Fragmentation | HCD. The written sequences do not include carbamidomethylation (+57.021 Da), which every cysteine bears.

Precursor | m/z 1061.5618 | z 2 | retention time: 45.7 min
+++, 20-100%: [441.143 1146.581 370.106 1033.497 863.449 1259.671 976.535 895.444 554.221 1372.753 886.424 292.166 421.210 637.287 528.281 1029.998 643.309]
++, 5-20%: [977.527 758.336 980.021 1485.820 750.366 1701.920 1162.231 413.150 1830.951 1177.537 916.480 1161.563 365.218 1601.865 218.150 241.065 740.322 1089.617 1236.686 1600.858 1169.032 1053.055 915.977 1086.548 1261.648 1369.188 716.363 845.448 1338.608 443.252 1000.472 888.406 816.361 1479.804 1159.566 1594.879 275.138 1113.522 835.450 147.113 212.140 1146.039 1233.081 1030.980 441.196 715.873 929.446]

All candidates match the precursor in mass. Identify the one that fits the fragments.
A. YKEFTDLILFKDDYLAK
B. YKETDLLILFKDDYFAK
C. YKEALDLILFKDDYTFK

Answer: B

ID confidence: confident, 99%
Peak labels: y1 = 147.113; y2 = 218.150; b2-NH3 = 275.138; b2 = 292.166; y3 = 365.218; b3 = 421.210; internal TDLL = 443.252; y4 = 528.281; b5 = 637.287; y5 = 643.309; y6-H2O = 740.322; b6 = 750.366; y6 = 758.336; a7 = 835.450; b7-H2O = 845.448; b7 = 863.449; y7 = 886.424; y15++ = 915.977; y15++ isotope = 916.480; b8 = 976.535; y16++ = 980.021; y8 = 1033.497; p-NH3++ = 1053.055; b9 = 1089.617; y9 = 1146.581; b10 = 1236.686; y10 = 1259.671; y11 = 1372.753; b12 = 1479.804; y12 = 1485.820; y13 = 1600.858; y13 isotope = 1601.865; y14 = 1701.920; y15 = 1830.951